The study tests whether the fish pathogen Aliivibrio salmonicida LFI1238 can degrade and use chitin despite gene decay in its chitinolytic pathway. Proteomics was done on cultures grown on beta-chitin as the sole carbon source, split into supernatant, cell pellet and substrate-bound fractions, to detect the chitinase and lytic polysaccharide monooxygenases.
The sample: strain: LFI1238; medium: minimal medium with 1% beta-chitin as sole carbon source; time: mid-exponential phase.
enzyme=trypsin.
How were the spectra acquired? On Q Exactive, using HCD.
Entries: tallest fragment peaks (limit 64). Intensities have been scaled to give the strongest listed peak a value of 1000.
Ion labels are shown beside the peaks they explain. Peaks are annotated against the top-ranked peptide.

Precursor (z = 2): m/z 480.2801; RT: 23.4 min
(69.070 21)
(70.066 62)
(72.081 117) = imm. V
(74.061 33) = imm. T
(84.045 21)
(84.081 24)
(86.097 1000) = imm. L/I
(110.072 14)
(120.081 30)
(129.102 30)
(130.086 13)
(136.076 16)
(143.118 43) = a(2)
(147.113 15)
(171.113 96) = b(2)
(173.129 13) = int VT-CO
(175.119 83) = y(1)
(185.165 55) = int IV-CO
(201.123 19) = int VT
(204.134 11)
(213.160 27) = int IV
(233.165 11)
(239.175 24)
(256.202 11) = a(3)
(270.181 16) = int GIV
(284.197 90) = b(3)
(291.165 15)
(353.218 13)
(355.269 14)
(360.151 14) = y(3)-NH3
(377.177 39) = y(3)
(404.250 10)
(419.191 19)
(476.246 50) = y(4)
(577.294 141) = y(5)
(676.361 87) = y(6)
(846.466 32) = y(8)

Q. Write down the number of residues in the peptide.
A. The peptide is 9 residues long.

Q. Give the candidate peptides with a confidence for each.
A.
#1 IGIVTVSDR | 0.99

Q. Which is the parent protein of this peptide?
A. Molybdopterin adenylyltransferase (mog, B6ERR6), residues 7 to 15.

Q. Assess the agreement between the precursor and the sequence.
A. The m/z should be 480.2796 in theory, so the error is +0.9 ppm.

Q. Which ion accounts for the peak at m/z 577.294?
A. m/z: 577.294 | Ion: y(5) | Description: the last 5 residues (TVSDR), charge 1+

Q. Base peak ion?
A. What appears at m/z 86.097 is imm. L/I, namely the immonium ion of leucine or isoleucine.